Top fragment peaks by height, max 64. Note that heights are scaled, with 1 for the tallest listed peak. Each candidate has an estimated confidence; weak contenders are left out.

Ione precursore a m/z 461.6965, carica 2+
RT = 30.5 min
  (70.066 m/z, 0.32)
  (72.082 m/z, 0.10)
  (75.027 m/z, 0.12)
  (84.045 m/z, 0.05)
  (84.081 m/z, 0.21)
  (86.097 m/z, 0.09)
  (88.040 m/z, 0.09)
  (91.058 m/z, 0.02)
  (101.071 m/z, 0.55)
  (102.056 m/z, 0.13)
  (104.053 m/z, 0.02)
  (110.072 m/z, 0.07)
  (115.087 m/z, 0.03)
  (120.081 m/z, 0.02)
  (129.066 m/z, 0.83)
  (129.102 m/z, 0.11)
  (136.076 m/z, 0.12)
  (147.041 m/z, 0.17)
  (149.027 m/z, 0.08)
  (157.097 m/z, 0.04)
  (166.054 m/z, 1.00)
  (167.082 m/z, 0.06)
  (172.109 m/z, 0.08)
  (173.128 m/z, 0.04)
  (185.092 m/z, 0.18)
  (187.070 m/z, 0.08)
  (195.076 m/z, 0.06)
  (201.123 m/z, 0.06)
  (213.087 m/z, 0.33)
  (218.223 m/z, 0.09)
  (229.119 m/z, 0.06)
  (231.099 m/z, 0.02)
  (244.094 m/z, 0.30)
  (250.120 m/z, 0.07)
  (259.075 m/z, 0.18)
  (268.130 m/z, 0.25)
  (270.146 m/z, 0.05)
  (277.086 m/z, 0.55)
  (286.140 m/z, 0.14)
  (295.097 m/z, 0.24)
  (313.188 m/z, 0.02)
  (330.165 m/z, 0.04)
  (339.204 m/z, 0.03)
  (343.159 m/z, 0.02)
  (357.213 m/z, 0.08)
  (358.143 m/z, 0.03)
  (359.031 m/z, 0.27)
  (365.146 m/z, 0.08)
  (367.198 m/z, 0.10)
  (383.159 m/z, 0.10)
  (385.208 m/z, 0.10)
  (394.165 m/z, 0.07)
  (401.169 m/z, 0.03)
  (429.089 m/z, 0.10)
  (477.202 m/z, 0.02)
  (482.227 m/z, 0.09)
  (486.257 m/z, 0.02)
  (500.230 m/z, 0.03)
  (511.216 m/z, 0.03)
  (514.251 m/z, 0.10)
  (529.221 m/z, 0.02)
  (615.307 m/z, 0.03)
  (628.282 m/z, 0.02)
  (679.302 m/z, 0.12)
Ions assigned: 70.07 Imm-P; 72.08 Imm-V; 84.05 Imm-E-H2O; 88.04 Imm-D; 101.07 a2; 102.06 Imm-E; 104.05 Imm-M; 129.07 b2; 157.10 int PS-CO; 166.05 y1; 167.08 int PS-H2O; 173.13 int TV-CO; 185.09 int PS; 187.07 int AD; 201.12 int TV; 213.09 int DP; 229.12 int VE; 231.10 y2-CH4SO; 244.09 b3; 268.13 int PST-H2O; 277.09 y2-H2O; 286.14 int PST; 295.10 y2; 330.17 y3-CH4SO; 385.21 int PSTV; 394.17 y3; 401.17 int DPST; 477.20 y4-H2O; 511.22 b6-H2O; 514.25 int PSTVE; 529.22 b6; 679.30 y6
Best hit: GADPSTVEM[+15.9949] (99%)
Mods: oxidation on M9
Elemental formula: C36H59N9O17S
Mass error: +3.8 ppm
Intensity explained: 70%
Bond coverage: 5 of 8
Source protein: FACT complex subunit SPT16 (SUPT16H, Q9Y5B9)
Residues: 233-241
Observed mass: 921.378 Da
Order not fixed by the main ion series: G1-A2, P4-T6

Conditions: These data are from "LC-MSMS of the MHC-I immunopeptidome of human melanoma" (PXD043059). The origin of the sample is Homo sapiens. Experimental condition: extract: MHC class I immunoprecipitated peptides. Was there a digestion step? No, the peptides were measured without protease treatment. Instrument = orbitrap.